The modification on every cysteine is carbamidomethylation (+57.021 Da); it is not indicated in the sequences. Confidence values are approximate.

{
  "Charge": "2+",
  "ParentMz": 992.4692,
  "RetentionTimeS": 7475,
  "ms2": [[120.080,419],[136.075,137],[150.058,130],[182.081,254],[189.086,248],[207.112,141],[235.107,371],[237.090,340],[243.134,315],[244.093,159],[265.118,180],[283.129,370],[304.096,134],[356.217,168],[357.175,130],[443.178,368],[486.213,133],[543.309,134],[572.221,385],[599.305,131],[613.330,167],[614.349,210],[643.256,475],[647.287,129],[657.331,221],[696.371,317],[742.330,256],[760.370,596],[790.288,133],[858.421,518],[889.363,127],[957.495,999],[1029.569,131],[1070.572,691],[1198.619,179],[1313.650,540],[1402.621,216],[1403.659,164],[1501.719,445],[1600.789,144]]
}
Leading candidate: KETIAAEDVLQDMGVFSM [90%]
Molecular formula: C85H138N20O30S2
Mass error: -4.6 ppm
Share of listed intensity explained: 52%
Bonds covered: 11 of 17
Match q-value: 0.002
Termini: one end was not made by the enzyme
Matched peaks:
  150.058 y1 +M
  237.090 y2 +S
  543.309 b5
  614.349 b6 +A
  858.421 b8 +ED
  957.495 b9 +V
  1070.572 b10 +L
  1198.619 b11 +Q
  1313.650 b12 +D
  657.331 b12++
  1501.719 b14 +MG
  1600.789 b15 +V
  207.112 internal-FS-CO
  235.107 internal-FS
  244.093 internal-QD
  304.096 internal-DMG
  357.175 internal-LQD
  120.080 immonium F

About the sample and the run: Sampled organism(s): Staphylococcus aureus. The protease here was trypsin. Acquired on Orbitrap Fusion Lumos.